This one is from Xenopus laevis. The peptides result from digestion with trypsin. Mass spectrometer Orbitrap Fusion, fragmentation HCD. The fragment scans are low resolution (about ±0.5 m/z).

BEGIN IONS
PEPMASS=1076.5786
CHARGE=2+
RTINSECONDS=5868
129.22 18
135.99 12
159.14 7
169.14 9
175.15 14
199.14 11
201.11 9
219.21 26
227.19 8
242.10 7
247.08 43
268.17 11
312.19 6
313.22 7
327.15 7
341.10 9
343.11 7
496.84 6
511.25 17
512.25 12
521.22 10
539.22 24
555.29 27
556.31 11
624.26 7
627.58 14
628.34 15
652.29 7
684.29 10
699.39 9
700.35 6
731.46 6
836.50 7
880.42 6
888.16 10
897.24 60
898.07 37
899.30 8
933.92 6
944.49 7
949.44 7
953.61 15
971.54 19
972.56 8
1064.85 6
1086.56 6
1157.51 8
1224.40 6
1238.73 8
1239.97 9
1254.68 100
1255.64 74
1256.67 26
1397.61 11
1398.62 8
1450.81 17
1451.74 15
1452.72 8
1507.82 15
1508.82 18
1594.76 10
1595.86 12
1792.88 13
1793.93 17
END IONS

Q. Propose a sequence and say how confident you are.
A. FVLPTSGPVPWGTEEPGLIR (confident, 99%)

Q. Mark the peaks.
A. 175.15: y1+, 555.29: y5+, 971.54: y9+, 1157.51: y10+, 1254.68: y11+, 1450.81: y13+, 1507.82: y14+, 1594.76: y15+, 1792.88: y17+, 897.24: y17++, 247.08: b2+, 1238.73: b12+, 888.16: y17-H2O++, 944.49: y18-H2O++, 880.42: b9-H2O+, 219.21: a2+, 684.29: y6+ or b7-H2O+, 953.61: y18++ or y9-H2O+, 159.14: immonium W, 556.31: y5+ isotope, 972.56: y9+ isotope, 1255.64: y11+ isotope, 1451.74: y13+ isotope, 1595.86: y15+ isotope, 1793.93: y17+ isotope

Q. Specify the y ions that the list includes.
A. y1, y5, y9, y10, y11, y13, y14, y15 and y17.

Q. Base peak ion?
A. The ion observed at m/z 1254.68 is y11+. It represents the last 11 residues (PWGTEEPGLIR), charge 1+.

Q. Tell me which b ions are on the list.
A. b2 and b12.

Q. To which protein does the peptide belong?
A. Protein OSCP1 (XELAEV_18012530mg, A0A974HY74), residues 198 to 217 (other genes whose proteins hold it: 2).